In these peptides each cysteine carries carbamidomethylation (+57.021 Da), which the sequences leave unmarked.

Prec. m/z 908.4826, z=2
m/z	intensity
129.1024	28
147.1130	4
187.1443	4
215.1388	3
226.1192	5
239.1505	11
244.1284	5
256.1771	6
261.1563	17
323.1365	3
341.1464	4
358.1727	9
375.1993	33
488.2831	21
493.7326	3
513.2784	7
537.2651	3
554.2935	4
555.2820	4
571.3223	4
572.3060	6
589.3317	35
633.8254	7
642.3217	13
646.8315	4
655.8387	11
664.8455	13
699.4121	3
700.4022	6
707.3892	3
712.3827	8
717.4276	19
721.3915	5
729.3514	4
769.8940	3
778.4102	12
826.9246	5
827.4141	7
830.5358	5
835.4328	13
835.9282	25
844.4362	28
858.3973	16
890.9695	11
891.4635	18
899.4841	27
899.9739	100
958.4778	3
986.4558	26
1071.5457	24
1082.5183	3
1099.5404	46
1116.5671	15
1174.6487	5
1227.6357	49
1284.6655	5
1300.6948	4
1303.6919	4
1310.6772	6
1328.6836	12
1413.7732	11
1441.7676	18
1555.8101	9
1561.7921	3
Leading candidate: VRQEESEQIKTLNNK (0.99)
Precursor mass error: +1.1 ppm | Share of listed intensity explained: 84% | Bonds covered: 12 of 14 | From protein: Keratin, type II cytoskeletal 7 (KRT7, P08729) | Position in protein: 87-101 | Species: Homo sapiens
Assigned peaks: 147.1130 y_1+ +K, 261.1563 y_2+ +N, 375.1993 y_3+ +N, 488.2831 y_4+ +L, 589.3317 y_5+ +T, 717.4276 y_6+ +K, 1174.6487 y_10+, 1303.6919 y_11+ +E, 256.1771 b_2+ +VR, 513.2784 b_4+ +QE, 642.3217 b_5+ +E, 729.3514 b_6+ +S, 858.3973 b_7+ +E, 986.4558 b_8+ +Q, 493.7326 b_8++, 1099.5404 b_9+ +I, 1227.6357 b_10+ +K, 1328.6836 b_11+ +T, 664.8455 b_11++, 1441.7676 b_12+ +L, 721.3915 b_12++, 1555.8101 b_13+ +N, 778.4102 b_13++, 835.4328 b_14++ +N, 129.1024 y_1-H2O+, 244.1284 y_2-NH3+, 358.1727 y_3-NH3+, 571.3223 y_5-H2O+, 572.3060 y_5-NH3+, 699.4121 y_6-H2O+, 700.4022 y_6-NH3+, 239.1505 b_2-NH3+, 1082.5183 b_9-NH3+, 1310.6772 b_11-H2O+, 655.8387 b_11-H2O++, 712.3827 b_12-H2O++, 769.8940 b_13-NH3++, 826.9246 b_14-NH3++, 1071.5457 a_9+, 1300.6948 a_11+, 1413.7732 a_12+, 899.4841 precursor-H2O++, 899.9739 precursor-NH3++, 187.1443 int(TL-CO), 215.1388 int(TL), 835.9282 b_14++ 13C

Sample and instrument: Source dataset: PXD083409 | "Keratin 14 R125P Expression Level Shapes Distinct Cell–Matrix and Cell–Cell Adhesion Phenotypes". Material from Homo sapiens was analysed. The study asks how the expression level of the dominant keratin 14 R125P mutation, which causes epidermolysis bullosa simplex, reshapes the adhesome and matrisome. Integrin adhesion complexes were isolated from isogenic human keratinocyte lines expressing defined ratios of wild-type and mutant K14 and quantified by label-free spectral-count proteomics. Sample conditions: material: integrin adhesion complexes from keratinocytes; time: 72 h culture; extract: DTBP-crosslinked integrin adhesion complex isolation, in-gel trypsin digestion. Enzymatic digestion was performed using trypsin. Data were collected on Q Exactive HF.